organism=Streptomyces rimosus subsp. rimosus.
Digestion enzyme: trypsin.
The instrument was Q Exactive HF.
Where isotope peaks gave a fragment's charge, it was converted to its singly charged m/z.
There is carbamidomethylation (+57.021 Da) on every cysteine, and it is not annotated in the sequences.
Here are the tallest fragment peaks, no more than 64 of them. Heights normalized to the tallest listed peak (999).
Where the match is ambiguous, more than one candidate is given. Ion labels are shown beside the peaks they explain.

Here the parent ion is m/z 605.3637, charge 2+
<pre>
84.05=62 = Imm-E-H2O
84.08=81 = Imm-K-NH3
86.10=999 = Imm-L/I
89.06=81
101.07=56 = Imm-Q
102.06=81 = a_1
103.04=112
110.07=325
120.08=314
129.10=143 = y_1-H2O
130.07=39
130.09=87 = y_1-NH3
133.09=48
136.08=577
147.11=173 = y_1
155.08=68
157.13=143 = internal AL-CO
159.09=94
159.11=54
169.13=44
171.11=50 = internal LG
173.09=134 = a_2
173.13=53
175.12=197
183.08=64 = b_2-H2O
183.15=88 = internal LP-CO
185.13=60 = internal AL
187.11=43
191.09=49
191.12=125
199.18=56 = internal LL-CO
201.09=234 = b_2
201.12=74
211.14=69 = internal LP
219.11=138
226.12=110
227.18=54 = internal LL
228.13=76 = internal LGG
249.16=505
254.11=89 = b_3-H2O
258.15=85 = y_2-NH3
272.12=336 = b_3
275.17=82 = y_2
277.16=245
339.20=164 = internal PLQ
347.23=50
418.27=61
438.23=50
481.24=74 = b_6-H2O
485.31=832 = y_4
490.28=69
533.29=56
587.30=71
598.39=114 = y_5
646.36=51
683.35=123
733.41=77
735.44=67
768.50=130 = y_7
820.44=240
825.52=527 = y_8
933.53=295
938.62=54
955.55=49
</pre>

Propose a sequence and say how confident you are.
EAALGGLLPLQK (prob. 99%)

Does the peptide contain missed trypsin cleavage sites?
No.